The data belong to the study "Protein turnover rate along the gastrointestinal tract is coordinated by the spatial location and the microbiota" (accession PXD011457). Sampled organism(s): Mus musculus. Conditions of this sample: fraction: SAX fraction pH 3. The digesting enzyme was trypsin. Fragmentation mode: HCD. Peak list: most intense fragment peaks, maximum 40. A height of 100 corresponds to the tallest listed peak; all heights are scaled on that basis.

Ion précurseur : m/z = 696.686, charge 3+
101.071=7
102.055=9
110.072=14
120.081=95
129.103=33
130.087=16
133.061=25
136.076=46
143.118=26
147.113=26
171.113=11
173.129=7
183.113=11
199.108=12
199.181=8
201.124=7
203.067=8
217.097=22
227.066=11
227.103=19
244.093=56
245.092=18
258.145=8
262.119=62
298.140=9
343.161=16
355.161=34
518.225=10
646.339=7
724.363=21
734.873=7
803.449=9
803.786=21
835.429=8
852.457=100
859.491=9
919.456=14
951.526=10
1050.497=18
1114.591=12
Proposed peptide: FNVSATPEQYVPYSTTRK
Certainty: 0.90
Modifications: none; Calculated mass: 2087.0324 Da; Matched intensity: 63%; Bond coverage: 6 of 17; From protein: NADH dehydrogenase [ubiquinone] 1 alpha subcomplex subunit 12 (Ndufa12, Q7TMF3); Measured neutral mass: 2087.036 Da
Peaks accounted for:
101.071=7 Imm-Q
102.055=9 Imm-E
110.072=14 ?
120.081=95 Imm-F
129.103=33 y1-H2O
130.087=16 y1-NH3
133.061=25 ?
136.076=46 Imm-Y
143.118=26 ?
147.113=26 y1
171.113=11 TP-CO internal
173.129=7 ?
183.113=11 ?
199.108=12 TP internal
199.181=8 ?
201.124=7 ?
203.067=8 ?
217.097=22 ?
227.066=11 ?
227.103=19 PE internal
244.093=56 ?
245.092=18 b2-NH3
258.145=8 VSA internal
262.119=62 b2
298.140=9 ?
343.161=16 ?
355.161=34 PEQ internal
518.225=10 PEQY internal
646.339=7 ?
724.363=21 ?
734.873=7 y12++
803.449=9 ?
803.786=21 ?
835.429=8 y7-NH3
852.457=100 y7
859.491=9 ?
919.456=14 ?
951.526=10 y8
1050.497=18 ?
1114.591=12 y9